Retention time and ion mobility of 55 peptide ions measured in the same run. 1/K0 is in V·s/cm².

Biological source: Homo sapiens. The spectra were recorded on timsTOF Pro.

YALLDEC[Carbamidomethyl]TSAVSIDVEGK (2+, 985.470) RT 70.6 min; 1/K0 = 1.186
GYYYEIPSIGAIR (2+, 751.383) RT 74.5 min; 1/K0 = 1.032
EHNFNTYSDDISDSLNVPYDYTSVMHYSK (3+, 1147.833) RT 76.7 min; 1/K0 = 1.111
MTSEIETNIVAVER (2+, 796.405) RT 56.8 min; 1/K0 = 1.045
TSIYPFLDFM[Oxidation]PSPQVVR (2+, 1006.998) RT 90.6 min; 1/K0 = 1.175
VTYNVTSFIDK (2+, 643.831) RT 61.0 min; 1/K0 = 0.950
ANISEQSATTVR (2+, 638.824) RT 26.5 min; 1/K0 = 0.910
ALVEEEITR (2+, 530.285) RT 39.1 min; 1/K0 = 0.857
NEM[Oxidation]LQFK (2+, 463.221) RT 29.7 min; 1/K0 = 0.807
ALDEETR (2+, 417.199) RT 13.0 min; 1/K0 = 0.780
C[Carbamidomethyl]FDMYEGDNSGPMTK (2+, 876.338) RT 48.9 min; 1/K0 = 1.066
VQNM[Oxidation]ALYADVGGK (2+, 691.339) RT 37.5 min; 1/K0 = 0.986
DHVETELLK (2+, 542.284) RT 67.2 min; 1/K0 = 0.865
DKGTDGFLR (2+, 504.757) RT 27.6 min; 1/K0 = 0.842
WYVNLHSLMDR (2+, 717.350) RT 69.5 min; 1/K0 = 1.027
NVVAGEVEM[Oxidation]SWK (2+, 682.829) RT 45.9 min; 1/K0 = 0.977
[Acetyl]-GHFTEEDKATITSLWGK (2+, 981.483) RT 64.8 min; 1/K0 = 1.150
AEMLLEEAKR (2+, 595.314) RT 33.5 min; 1/K0 = 0.927
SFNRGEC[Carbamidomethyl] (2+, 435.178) RT 4.7 min; 1/K0 = 0.775
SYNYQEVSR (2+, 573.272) RT 26.7 min; 1/K0 = 0.875
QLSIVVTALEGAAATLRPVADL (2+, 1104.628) RT 110.2 min; 1/K0 = 1.233
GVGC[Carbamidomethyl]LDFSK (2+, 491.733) RT 42.0 min; 1/K0 = 0.827
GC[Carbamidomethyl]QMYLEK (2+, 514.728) RT 28.6 min; 1/K0 = 0.859
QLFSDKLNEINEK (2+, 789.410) RT 48.0 min; 1/K0 = 1.042
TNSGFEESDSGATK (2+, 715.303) RT 20.9 min; 1/K0 = 0.945
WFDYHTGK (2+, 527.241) RT 34.8 min; 1/K0 = 0.857
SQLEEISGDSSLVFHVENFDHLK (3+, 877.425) RT 76.7 min; 1/K0 = 1.053
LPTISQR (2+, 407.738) RT 29.0 min; 1/K0 = 0.774
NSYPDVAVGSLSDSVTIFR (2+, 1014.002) RT 83.6 min; 1/K0 = 1.181
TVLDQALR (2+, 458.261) RT 42.5 min; 1/K0 = 0.805
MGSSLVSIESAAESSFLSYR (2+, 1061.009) RT 92.2 min; 1/K0 = 1.163
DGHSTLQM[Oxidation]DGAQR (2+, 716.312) RT 15.1 min; 1/K0 = 0.946
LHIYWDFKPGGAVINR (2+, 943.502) RT 64.9 min; 1/K0 = 1.172
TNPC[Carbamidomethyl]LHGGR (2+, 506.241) RT 0.6 min; 1/K0 = 0.832
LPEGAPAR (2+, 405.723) RT 21.2 min; 1/K0 = 0.780
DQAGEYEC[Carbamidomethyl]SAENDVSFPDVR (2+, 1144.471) RT 61.4 min; 1/K0 = 1.199
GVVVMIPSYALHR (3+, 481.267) RT 62.3 min; 1/K0 = 0.818
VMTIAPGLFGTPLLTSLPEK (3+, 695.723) RT 101.4 min; 1/K0 = 1.012
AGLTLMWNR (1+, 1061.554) RT 61.8 min; 1/K0 = 1.304
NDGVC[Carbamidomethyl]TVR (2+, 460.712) RT 15.5 min; 1/K0 = 0.792
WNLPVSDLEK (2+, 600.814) RT 65.2 min; 1/K0 = 0.959
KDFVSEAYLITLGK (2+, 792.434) RT 72.8 min; 1/K0 = 1.061
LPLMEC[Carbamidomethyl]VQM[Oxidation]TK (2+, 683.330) RT 50.6 min; 1/K0 = 0.979
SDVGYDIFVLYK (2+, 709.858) RT 82.7 min; 1/K0 = 0.989
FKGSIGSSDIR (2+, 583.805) RT 27.4 min; 1/K0 = 0.906
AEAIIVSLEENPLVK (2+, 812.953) RT 81.8 min; 1/K0 = 1.059
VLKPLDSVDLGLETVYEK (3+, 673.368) RT 76.8 min; 1/K0 = 0.882
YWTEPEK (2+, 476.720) RT 28.0 min; 1/K0 = 0.837
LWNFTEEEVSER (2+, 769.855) RT 61.3 min; 1/K0 = 1.026
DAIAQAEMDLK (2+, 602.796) RT 54.4 min; 1/K0 = 0.921
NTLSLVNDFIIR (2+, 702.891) RT 85.6 min; 1/K0 = 1.000
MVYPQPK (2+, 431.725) RT 27.4 min; 1/K0 = 0.847
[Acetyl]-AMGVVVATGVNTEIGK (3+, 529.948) RT 60.2 min; 1/K0 = 0.840
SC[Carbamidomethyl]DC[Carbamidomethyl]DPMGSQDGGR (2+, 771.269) RT 23.9 min; 1/K0 = 0.972
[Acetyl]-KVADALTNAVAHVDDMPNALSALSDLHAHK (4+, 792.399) RT 71.9 min; 1/K0 = 1.041